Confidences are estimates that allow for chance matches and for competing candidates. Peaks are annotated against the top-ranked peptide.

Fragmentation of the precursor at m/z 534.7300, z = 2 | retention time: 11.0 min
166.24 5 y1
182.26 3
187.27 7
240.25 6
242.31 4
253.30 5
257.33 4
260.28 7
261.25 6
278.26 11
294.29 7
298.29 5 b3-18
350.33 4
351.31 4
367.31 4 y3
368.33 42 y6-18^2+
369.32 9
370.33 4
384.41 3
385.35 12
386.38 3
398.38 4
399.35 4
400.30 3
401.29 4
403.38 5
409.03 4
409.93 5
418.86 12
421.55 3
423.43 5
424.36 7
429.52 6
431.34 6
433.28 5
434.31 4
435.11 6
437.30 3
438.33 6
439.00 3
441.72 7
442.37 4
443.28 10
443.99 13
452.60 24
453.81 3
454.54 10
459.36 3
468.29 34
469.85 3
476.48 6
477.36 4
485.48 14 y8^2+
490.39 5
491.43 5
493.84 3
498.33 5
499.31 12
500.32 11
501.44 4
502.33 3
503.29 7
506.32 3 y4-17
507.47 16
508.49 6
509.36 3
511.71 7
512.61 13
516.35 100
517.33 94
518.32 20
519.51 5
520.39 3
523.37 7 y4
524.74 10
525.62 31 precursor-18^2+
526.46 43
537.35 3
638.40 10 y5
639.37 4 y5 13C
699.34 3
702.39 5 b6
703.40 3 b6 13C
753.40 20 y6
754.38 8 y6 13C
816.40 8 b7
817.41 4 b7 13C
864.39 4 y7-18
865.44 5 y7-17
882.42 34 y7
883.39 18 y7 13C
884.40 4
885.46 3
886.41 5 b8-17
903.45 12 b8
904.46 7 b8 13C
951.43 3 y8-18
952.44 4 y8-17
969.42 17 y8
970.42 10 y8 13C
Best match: VSEDDRNSF 0.99
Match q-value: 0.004
From protein: Heat shock 70 kDa protein 4 (HSPA4, P34932)
Position in protein: 640-648
Organism: Homo sapiens

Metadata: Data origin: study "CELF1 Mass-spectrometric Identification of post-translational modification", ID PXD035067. The sample comes from Homo sapiens. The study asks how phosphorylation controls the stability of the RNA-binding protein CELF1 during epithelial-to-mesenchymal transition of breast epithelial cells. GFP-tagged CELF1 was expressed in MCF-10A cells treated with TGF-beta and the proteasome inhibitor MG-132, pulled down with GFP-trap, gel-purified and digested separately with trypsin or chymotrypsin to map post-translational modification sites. Sample details: strain: MCF-10A; material: cells, GFP-CELF1 immunoprecipitate gel band; genotype: overexpression of GFP-tagged wild-type CELF1; extract: chymotrypsin digest. Digest: chymotrypsin. Peptides were fragmented with CID and the spectra were recorded on Orbitrap Fusion Lumos. The fragment scans are low resolution (about ±0.5 m/z).